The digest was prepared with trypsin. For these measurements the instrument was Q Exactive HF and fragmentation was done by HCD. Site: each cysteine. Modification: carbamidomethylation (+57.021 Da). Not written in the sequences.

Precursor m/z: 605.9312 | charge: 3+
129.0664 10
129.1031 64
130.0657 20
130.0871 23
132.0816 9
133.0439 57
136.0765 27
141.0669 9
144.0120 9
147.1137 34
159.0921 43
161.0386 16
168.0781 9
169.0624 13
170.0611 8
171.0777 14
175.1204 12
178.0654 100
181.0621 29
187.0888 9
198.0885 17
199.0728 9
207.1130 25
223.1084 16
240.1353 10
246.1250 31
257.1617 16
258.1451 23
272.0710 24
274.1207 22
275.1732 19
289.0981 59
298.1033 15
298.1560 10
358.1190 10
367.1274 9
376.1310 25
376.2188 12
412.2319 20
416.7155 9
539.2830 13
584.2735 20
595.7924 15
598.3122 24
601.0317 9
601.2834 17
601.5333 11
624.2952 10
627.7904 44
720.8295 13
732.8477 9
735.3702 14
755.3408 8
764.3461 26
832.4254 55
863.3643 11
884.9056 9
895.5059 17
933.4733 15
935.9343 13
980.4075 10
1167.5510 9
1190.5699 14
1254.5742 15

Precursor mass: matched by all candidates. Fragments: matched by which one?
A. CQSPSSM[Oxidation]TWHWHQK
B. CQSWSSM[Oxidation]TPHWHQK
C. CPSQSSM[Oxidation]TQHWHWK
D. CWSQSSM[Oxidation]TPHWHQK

B = CQSWSSM[Oxidation]TPHWHQK. Count the b and y ions that match: 9 for A, 16 for B, 1 for C and 12 for D.

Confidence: firm, 99%
Matched peaks:
147.11 y1 +K
275.17 y2 +Q
412.23 y3 +H
598.31 y4 +W
735.37 y5 +H
832.43 y6 +P
416.72 y6^2+
933.47 y7 +T
1167.55 y9 +SM[Oxidation]
584.27 y9^2+
1254.57 y10 +S
627.79 y10^2+
720.83 y11^2+ +W
764.35 y12^2+ +S
289.10 b2 +CQ
376.13 b3 +S
129.10 y1-H2O
130.09 y1-NH3
257.16 y2-H2O
258.15 y2-NH3
1190.57 y10-CH4SO
595.79 y10-CH4SO^2+
755.34 y12-H2O^2+
272.07 b2-NH3
358.12 b3-H2O
133.04 a1
246.13 internal SW-CO
274.12 internal SW
159.09 W immonium